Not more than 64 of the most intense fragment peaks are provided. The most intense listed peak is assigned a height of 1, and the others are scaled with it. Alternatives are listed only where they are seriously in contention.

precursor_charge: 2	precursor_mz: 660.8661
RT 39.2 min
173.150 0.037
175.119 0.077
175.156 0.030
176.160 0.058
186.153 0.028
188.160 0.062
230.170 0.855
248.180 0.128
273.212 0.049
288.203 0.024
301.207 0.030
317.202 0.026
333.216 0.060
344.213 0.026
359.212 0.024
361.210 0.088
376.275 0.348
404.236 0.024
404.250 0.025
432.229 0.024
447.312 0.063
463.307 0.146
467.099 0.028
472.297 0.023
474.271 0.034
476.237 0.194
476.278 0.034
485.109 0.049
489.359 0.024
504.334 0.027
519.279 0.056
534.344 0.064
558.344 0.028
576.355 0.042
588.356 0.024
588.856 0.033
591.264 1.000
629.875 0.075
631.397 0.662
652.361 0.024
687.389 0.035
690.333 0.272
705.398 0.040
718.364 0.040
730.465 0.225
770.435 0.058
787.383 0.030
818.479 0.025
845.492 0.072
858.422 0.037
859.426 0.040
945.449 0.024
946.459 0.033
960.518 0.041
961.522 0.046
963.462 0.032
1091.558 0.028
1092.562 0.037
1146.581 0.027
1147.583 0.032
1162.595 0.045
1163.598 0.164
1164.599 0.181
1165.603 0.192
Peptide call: [TMT6plex]-MDDVPASK[TMT6plex]
Chance of being right: 0.99
Modifications: a TMT 6/10/11-plex tag on the N-terminus and a TMT 6/10/11-plex tag on K8
Formula: C51[13C]8H99N11[15N]2O18S
Calculated mass: 1319.7161 Da
Mass error: +1.2 ppm
Protein match: CLIP-associating protein (chb, Q9NBD7)
Measured neutral mass: 1319.718 Da
Residues whose order the peaks leave open: none
Assignments:
ion	m/z
b3	591.26
tag ion	230.17
y4	631.40
y1	376.28
b4	690.33
y5	730.47
b2	476.24
y2	463.31
b1	361.21
y6	845.49
y3	534.34
a1	333.22
y7 iso1	961.52
y7	960.52
b6 iso1	859.43
b6	858.42
b5	787.38
b7	945.45

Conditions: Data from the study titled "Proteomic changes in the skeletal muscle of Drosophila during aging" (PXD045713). Derived from Drosophila melanogaster. Sample details: run type: fraction series; strain: w1118; material: thorax (skeletal muscle), male; mixed conditions: age 1 week and 8 weeks; fraction: 9. The proteins had been digested by trypsin. Mass spectrometer Orbitrap Fusion, fragmentation HCD.